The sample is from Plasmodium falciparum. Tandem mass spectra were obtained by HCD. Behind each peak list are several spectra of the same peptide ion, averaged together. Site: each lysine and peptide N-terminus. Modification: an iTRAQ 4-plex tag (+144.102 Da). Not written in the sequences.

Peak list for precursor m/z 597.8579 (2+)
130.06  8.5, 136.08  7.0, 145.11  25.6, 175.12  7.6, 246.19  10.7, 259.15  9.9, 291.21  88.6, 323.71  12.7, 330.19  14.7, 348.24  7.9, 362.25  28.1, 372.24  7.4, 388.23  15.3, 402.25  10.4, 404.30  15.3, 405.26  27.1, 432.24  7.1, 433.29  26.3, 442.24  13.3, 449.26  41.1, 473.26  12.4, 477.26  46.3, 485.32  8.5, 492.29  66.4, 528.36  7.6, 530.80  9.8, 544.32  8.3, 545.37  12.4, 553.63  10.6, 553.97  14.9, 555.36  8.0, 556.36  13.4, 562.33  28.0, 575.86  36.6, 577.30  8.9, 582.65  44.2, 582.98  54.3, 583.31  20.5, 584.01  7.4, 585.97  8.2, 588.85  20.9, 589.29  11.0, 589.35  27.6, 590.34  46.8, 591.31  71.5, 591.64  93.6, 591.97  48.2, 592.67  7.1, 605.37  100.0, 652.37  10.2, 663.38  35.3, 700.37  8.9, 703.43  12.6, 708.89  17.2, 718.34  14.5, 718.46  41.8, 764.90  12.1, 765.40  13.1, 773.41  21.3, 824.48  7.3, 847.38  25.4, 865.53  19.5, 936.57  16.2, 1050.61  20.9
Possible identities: {"NAFILSNK": 0.99}
Calculated mass: 1193.7012 Da
Bond coverage: 7 of 7
Matched peaks: 145.11 = intact tag, 259.15 = b1, 291.21 = y1, 330.19 = b2, 388.23 = y2-NH3, 405.26 = y2, 449.26 = a3, 477.26 = b3, 492.29 = y3, 588.85 = precursor-H2O^2, 589.35 = precursor-NH3^2, 590.34 = b4, 605.37 = y4, 703.43 = b5, 718.46 = y5, 865.53 = y6, 936.57 = y7